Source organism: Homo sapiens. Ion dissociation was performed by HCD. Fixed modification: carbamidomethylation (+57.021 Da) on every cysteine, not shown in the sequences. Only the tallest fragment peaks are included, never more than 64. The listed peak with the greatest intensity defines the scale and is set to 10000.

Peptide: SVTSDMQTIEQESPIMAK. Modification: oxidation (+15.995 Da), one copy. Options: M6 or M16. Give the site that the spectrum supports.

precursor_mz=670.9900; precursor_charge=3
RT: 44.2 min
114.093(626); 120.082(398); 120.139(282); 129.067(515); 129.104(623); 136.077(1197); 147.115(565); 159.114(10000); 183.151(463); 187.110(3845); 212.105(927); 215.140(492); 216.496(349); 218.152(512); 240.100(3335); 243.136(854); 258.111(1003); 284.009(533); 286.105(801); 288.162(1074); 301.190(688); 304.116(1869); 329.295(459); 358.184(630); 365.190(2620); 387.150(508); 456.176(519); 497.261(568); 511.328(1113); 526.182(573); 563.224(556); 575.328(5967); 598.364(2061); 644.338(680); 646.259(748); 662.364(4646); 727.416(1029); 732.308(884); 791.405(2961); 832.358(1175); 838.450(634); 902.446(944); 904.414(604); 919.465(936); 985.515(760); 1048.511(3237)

Supporting ion data: y5 at 575.328, y6 at 662.364 and y9 at 1048.511. Fit: M16, not M6. The modification lies on M16, hence SVTSDMQTIEQESPIM[Oxidation]AK.

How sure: secure, 99%
Assigned peaks:
* 159.114 = a2
* 575.328 = y5
* 662.364 = y6
* 187.110 = b2
* 240.100 = int(EQ-H2O)
* 1048.511 = y9
* 791.405 = y7
* 365.190 = y3
* 598.364 = y6-CH4SO
* 304.116 = int(TSD)
* 832.358 = b8-H2O
* 511.328 = y5-CH4SO
* 288.162 = b3
* 258.111 = int(EQ)
* 902.446 = y8-NH3
* 919.465 = y8
* 243.136 = int(IE)
* 286.105 = int(TSD-H2O)
* 301.190 = y3-CH4SO
* 358.184 = int(PIM[Oxidation])
* 129.104 = y1-H2O
* 904.414 = y16-NH3 2+
* 147.115 = y1
* 218.152 = y2
* 215.140 = int(TI)